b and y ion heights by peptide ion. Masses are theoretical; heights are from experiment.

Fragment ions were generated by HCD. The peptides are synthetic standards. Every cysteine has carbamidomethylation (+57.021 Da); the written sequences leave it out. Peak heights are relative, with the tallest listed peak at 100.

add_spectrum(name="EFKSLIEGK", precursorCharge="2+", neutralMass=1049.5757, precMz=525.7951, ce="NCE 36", peaks={921.540: (3, "y8"), 904.477: (1, "b8"), 847.456: (1, "b7"), 774.472: (37, "y7"), 718.413: (3, "b6"), 646.377: (96, "y6"), 605.329: (5, "b5"), 559.345: (29, "y5"), 492.245: (4, "b4"), 461.274: (5, "y8++"), 446.261: (35, "y4"), 405.213: (3, "b3"), 387.740: (13, "y7++"), 333.177: (47, "y3"), 277.118: (4, "b2"), 204.134: (100, "y2"), 147.113: (26, "y1")})

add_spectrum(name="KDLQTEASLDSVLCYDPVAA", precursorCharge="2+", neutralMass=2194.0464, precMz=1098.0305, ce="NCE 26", peaks={1400.727: (20, "b13"), 1287.643: (20, "b12"), 1188.574: (11, "b11"), 1101.542: (18, "b10"), 1053.507: (15, "b19++"), 1017.988: (12, "b18++"), 986.515: (15, "b9"), 968.454: (16, "b17++"), 919.927: (23, "b16++"), 908.418: (10, "y8"), 873.431: (7, "b8"), 862.414: (8, "b15++"), 795.334: (11, "y7"), 786.399: (18, "b7"), 780.882: (10, "b14++"), 715.362: (13, "b6"), 644.325: (4, "b12++"), 586.320: (4, "b5"), 485.272: (6, "b4"), 472.240: (17, "y5"), 357.213: (100, "y4")})

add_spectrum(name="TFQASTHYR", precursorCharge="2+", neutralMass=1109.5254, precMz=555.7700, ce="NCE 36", peaks={1009.485: (3, "y8"), 862.417: (86, "y7"), 734.358: (100, "y6"), 663.321: (57, "y5"), 576.289: (15, "y4"), 505.246: (3, "y8++"), 475.241: (15, "y3"), 448.219: (2, "b4"), 431.712: (2, "y7++"), 377.182: (9, "b3"), 367.683: (3, "y6++"), 338.182: (19, "y2"), 332.164: (4, "y5++"), 288.648: (3, "y4++"), 249.123: (22, "b2"), 175.119: (20, "y1")})

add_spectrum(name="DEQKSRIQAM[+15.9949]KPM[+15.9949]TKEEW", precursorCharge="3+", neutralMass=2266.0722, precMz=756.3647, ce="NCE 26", peaks={1031.998: (57, "b17++"), 967.477: (30, "b16++"), 947.979: (29, "y15++"), 936.413: (69, "y7"), 902.956: (51, "b15++"), 883.932: (52, "y14++"), 666.340: (100, "b11++"), 602.293: (30, "b10++"), 493.257: (15, "b8++"), 468.710: (19, "y7++"), 373.135: (14, "b3"), 334.140: (13, "y2"), 245.077: (17, "b2"), 205.097: (48, "y1")})

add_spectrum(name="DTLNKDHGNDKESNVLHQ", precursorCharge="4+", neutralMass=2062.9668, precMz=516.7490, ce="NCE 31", peaks={1240.592: (2, "y11"), 1110.481: (3, "b10"), 954.500: (3, "y8"), 890.927: (22, "b16++"), 881.411: (2, "b8"), 867.911: (9, "y15++"), 834.385: (22, "b15++"), 826.405: (20, "y7"), 824.390: (5, "b7"), 810.890: (11, "y14++"), 784.850: (9, "b14++"), 746.842: (20, "y13++"), 727.829: (10, "b13++"), 697.363: (30, "y6"), 689.329: (26, "y12++"), 687.331: (15, "b6"), 684.313: (6, "b12++"), 650.321: (7, "y17+++"), 639.973: (19, "b17+++"), 620.799: (43, "y11++"), 619.792: (12, "b11++"), 616.638: (100, "y16+++"), 610.331: (14, "y5"), 594.287: (6, "b16+++"), 592.289: (7, "y10++"), 578.943: (86, "y15+++"), 572.304: (4, "b5"), 556.592: (6, "b15+++"), 555.744: (16, "b10++"), 540.929: (20, "y14+++"), 535.267: (14, "y9++"), 523.569: (3, "b14+++"), 498.231: (16, "b9++"), 496.288: (25, "y4"), 485.555: (6, "b13+++"), 477.754: (9, "y8++"), 459.888: (23, "y12+++"), 456.544: (6, "b12+++"), 444.209: (4, "b4"), 441.209: (8, "b8++"), 413.706: (2, "y7++"), 413.530: (2, "b11+++"), 412.698: (19, "b7++"), 397.219: (47, "y3"), 330.166: (3, "b3"), 284.135: (65, "y2"), 248.648: (2, "y4++"), 217.082: (64, "b2"), 147.076: (54, "y1")})

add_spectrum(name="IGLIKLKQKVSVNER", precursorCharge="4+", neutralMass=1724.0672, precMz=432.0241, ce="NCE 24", peaks={721.446: (1, "y12++"), 703.373: (1, "y6"), 664.904: (3, "y11++"), 604.305: (3, "y5"), 600.857: (2, "y10++"), 544.315: (1, "y9++"), 538.002: (100, "y14+++"), 525.376: (1, "b5"), 518.995: (15, "y13+++"), 517.273: (1, "y4"), 511.858: (1, "b9++"), 481.300: (5, "y12+++"), 480.267: (1, "y8++"), 443.605: (1, "y11+++"), 436.631: (1, "b12+++"), 418.204: (2, "y3"), 416.238: (1, "y7++"), 400.907: (1, "y10+++"), 374.597: (1, "b10+++"), 363.212: (1, "y9+++"), 352.190: (1, "y6++"), 304.162: (1, "y2"), 284.197: (1, "b3"), 175.119: (2, "y1"), 171.113: (4, "b2")})

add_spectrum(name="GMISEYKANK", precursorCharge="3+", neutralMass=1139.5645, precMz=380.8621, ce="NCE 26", peaks={839.426: (53, "y7"), 752.394: (19, "y6"), 623.351: (21, "y5"), 476.759: (100, "y8++"), 460.288: (9, "y4"), 420.217: (75, "y7++"), 376.701: (6, "y6++"), 332.193: (8, "y3"), 312.179: (8, "y5++"), 261.156: (2, "y2"), 189.069: (10, "b2"), 147.113: (21, "y1")})

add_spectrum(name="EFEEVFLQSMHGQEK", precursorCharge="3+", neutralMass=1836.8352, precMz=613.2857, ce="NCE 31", peaks={1204.578: (15, "y10"), 1057.510: (30, "y9"), 1022.483: (2, "b8"), 944.425: (46, "y8"), 816.367: (78, "y7"), 781.369: (20, "y13++"), 729.335: (19, "y6"), 716.848: (19, "y12++"), 652.327: (39, "y11++"), 602.793: (100, "y10++"), 598.294: (38, "y5"), 535.203: (2, "b4"), 529.258: (55, "y9++"), 472.716: (23, "y8++"), 461.235: (35, "y4"), 408.687: (12, "y7++"), 406.161: (8, "b3"), 404.214: (2, "y3"), 365.171: (2, "y6++"), 299.651: (6, "y5++"), 277.118: (18, "b2"), 276.155: (8, "y2"), 147.113: (15, "y1")})

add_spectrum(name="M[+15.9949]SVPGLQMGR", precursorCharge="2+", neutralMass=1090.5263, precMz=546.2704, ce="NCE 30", peaks={944.498: (2, "y9"), 857.466: (4, "y8"), 758.398: (100, "y7"), 661.345: (4, "y6"), 491.239: (2, "y4"), 429.237: (1, "y8++"), 379.703: (15, "y7++"), 363.181: (2, "y3"), 334.143: (31, "b3"), 235.075: (21, "b2"), 175.119: (4, "y1")})